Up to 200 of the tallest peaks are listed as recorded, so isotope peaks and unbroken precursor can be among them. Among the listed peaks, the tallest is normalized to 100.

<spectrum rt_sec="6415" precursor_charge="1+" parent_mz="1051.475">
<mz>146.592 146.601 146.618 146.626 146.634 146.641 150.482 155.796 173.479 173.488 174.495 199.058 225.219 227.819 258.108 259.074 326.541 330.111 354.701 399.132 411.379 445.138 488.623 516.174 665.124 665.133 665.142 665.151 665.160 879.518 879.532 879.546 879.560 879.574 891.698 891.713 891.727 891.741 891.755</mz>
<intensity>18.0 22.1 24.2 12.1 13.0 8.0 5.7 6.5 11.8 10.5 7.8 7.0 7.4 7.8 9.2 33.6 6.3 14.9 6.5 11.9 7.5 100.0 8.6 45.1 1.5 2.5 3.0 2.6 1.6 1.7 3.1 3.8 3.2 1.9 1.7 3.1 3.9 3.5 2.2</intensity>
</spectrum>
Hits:
  [-17.0265]-QM[+15.9949]ADALQYL [probable]
Modified residues: cyclisation to pyroglutamate on the N-terminus and oxidation on M2 | Monoisotopic mass: 1050.4692 Da | Intensity explained: 46% | Bonds covered: 4 of 8 | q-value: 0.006 | Observed mass: 1050.468 Da | Order taken from the database: Q1-M2, L6-L9
Identified fragments: internal ADA at 258.108, b2 at 259.074, b3 at 330.111, b4 at 445.138, b5 at 516.174

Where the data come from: The sample under study is from Homo sapiens. Sample details: run type: fraction series; strain: SK-N-MC expressing HLA-A*02:01; material: cells; health: Ewing sarcoma; treatment: untreated; extract: HLA class I peptides (bb7.2 immunoprecipitation); fraction: 6. Measurement was carried out with no protease digestion. Mass spectrometer: Orbitrap Fusion.